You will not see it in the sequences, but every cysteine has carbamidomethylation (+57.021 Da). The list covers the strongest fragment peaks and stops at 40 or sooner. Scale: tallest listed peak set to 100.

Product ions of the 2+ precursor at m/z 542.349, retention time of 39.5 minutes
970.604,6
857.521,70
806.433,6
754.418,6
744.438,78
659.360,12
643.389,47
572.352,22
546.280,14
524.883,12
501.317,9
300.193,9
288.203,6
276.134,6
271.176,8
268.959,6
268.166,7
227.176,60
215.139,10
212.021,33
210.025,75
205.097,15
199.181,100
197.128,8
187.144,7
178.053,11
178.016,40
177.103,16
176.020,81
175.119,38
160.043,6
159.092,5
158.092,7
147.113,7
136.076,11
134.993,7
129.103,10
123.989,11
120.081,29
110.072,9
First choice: LLLTAANVIR
Chance of being right: 99%
Close rivals: none
Formula: C49H90N14O13 | Intensity explained: 52% | Backbone bonds with an ion: 8 of 9 | Measured neutral mass: 1082.683 Da | Order not fixed by the main ion series: N7-V8
Assignments:
970.604,6 y9
857.521,70 y8
806.433,6 n/a
754.418,6 n/a
744.438,78 y7
659.360,12 n/a
643.389,47 y6
572.352,22 y5
546.280,14 n/a
524.883,12 n/a
501.317,9 y4
300.193,9 n/a
288.203,6 y2
276.134,6 n/a
271.176,8 y2-NH3
268.959,6 n/a
268.166,7 n/a
227.176,60 b2
215.139,10 LT internal
212.021,33 n/a
210.025,75 n/a
205.097,15 n/a
199.181,100 a2
197.128,8 LT-H2O internal
187.144,7 LT-CO internal
178.053,11 n/a
178.016,40 n/a
177.103,16 n/a
176.020,81 n/a
175.119,38 y1
160.043,6 n/a
159.092,5 n/a
158.092,7 y1-NH3
147.113,7 n/a
136.076,11 n/a
134.993,7 n/a
129.103,10 n/a
123.989,11 n/a
120.081,29 n/a
110.072,9 n/a

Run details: Sample organism: Homo sapiens. Sample conditions: material: ejaculated spermatozoa. Peptides were generated by digestion with trypsin. Note that fragmentation was by HCD.